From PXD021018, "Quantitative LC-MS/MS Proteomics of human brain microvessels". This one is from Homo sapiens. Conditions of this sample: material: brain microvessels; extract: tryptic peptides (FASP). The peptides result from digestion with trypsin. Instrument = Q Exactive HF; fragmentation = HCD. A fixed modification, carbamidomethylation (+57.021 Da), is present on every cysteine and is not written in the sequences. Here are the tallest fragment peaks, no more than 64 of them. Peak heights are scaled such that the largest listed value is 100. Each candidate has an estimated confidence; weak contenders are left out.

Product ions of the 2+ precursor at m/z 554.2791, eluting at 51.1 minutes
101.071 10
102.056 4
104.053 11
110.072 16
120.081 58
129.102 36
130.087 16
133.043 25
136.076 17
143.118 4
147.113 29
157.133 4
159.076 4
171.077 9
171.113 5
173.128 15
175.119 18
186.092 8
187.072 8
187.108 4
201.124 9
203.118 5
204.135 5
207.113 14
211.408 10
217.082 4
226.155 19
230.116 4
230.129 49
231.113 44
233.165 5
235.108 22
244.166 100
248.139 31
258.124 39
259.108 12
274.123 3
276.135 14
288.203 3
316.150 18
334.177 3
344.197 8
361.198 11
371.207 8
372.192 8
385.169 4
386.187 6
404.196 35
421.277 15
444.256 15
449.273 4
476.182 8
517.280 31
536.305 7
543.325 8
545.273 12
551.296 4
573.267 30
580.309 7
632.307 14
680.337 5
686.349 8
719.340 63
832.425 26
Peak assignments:
147.113	y1 +K
244.166	y2 +P
404.196	y3 +C
517.280	y4 +I
632.307	y5 +D
719.340	y6 +S
832.425	y7 +I
276.135	b2 +QF
129.102	y1-H2O
130.087	y1-NH3
226.155	y2-H2O
386.187	y3-H2O
258.124	b2-H2O
259.108	b2-NH3
371.207	b3-H2O
372.192	b3-NH3
573.267	b5-H2O
686.349	b6-H2O
101.071	a1
248.139	a2
545.273	parent-H2O++
173.128	internal IS-CO
201.124	internal IS
274.123	internal IC
316.150	internal ISD
476.182	internal SDIC
120.081	imm(F)
133.043	imm(C(cam))
Putative peptide: QFISDICPK - high, 99%
Mods: only the fixed ones | Theoretical neutral mass: 1106.5430 Da | Precursor error: +0.6 ppm | Share of listed intensity explained: 65% | Bonds covered: 7 of 8 | Protein match: CD9 antigen (CD9, P21926) | Protein positions: 161-169 | Protein's organism: Homo sapiens | Observed mass: 1106.544 Da | Order not fixed by the main ion series: Q1-F2